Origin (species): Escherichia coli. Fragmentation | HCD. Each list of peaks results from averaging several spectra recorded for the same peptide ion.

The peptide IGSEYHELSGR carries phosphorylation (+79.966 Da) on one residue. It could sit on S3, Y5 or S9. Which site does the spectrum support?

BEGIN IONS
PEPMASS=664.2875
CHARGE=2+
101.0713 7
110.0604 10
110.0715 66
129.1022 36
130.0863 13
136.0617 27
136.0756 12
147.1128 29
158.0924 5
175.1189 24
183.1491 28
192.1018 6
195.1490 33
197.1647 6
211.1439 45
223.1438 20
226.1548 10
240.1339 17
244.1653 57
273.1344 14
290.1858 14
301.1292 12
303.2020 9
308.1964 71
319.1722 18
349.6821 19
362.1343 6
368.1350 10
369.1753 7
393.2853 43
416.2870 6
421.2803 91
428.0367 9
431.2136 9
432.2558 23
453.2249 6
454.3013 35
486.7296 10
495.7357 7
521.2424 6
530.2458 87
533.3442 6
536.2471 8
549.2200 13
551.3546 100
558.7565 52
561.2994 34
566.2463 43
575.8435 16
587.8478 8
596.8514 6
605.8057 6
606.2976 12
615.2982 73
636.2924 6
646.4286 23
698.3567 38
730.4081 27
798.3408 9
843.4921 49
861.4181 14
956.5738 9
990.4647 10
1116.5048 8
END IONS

Putting the modification on S3 matches y7^2+ at 431.2136, y7 at 861.4181 and y8 at 990.4647; putting it on Y5 does not. S3, not S9, is consistent with y4 at 432.2558, y5 at 561.2994 and y6 at 698.3567. S3 bears the modification, and the peptide is IGS[Phospho]EYHELSGR.

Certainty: 99%
Interpreted peaks:
- imm. H, 110.0715
- imm. Y, 136.0756
- y1-17, 158.0924
- y1, 175.1189
- b3-98, 240.1339
- y3, 319.1722
- y6^2+, 349.6821
- b4-98, 369.1753
- y7^2+, 431.2136
- y4, 432.2558
- y8-18^2+, 486.7296
- y8^2+, 495.7357
- y9-98^2+, 530.2458
- y10-98^2+, 558.7565
- y5, 561.2994
- precursor-98^2+, 615.2982
- y6, 698.3567
- b7-98, 798.3408
- y7, 861.4181
- y8, 990.4647
- y10-98, 1116.5048